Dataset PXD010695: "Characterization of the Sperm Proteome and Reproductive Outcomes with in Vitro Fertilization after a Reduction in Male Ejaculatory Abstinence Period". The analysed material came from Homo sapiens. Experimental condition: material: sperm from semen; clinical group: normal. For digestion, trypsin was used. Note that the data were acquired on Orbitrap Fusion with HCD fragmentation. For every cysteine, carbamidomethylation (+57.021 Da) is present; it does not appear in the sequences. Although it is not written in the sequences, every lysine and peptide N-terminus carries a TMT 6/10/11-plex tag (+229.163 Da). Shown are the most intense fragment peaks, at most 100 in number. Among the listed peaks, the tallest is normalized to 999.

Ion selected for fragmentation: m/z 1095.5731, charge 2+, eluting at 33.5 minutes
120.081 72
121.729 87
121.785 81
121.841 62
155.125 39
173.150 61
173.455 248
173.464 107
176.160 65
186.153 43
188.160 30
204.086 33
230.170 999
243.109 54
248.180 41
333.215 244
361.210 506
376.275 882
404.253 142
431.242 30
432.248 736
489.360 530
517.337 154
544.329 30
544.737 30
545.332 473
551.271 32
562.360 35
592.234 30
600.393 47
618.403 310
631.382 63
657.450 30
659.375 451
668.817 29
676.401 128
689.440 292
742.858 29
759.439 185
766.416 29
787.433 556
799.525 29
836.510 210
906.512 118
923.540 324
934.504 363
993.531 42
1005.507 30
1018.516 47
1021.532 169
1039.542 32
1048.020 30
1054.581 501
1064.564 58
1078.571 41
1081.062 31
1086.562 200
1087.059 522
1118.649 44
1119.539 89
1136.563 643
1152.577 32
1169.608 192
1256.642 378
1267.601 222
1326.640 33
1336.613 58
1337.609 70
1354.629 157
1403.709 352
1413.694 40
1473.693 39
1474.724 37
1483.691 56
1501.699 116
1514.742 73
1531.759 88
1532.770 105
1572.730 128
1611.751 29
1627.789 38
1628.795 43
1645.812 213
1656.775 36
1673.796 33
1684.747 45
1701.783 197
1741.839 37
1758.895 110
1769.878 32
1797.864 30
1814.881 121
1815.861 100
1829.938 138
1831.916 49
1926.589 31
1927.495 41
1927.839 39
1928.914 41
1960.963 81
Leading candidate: MALNQFSDMSFAEIK
Assignment confidence: 0.99
Modifications: only the fixed ones; Molecular formula: C92[13C]8H158N20[15N]2O28S2; Share of listed intensity explained: 84%; Observed mass: 2189.132 Da
Fragment annotation: 376.275 y1, 489.360 y2, 618.403 y3, 689.440 y4, 836.510 y5, 923.540 y6, 1054.581 y7, 1169.608 y8, 1256.642 y9, 1403.709 y10, 1531.759 y11, 1645.812 y12, 1758.895 y13, 1829.938 y14, 361.210 b1, 432.248 b2, 545.332 b3, 659.375 b4, 787.433 b5, 934.504 b6, 1021.532 b7, 1136.563 b8, 1267.601 b9, 1354.629 b10, 1501.699 b11, 1572.730 b12, 1701.783 b13, 1814.881 b14, 600.393 y3-H2O, 906.512 y6-NH3, 1152.577 y8-NH3, 1514.742 y11-NH3, 1627.789 y12-H2O, 1628.795 y12-NH3, 1119.539 b8-NH3, 1336.613 b10-H2O, 1337.609 b10-NH3, 1483.691 b11-H2O, 1684.747 b13-NH3, 333.215 a1, 404.253 a2, 517.337 a3, 631.382 a4, 759.439 a5, 1326.640 a10, 1673.796 a13, 1086.562 precursor-H2O++, 1087.059 precursor-NH3++, 243.109 int NQ, 120.081 immonium F, 230.170 tag ion, 1532.770 y11 isotope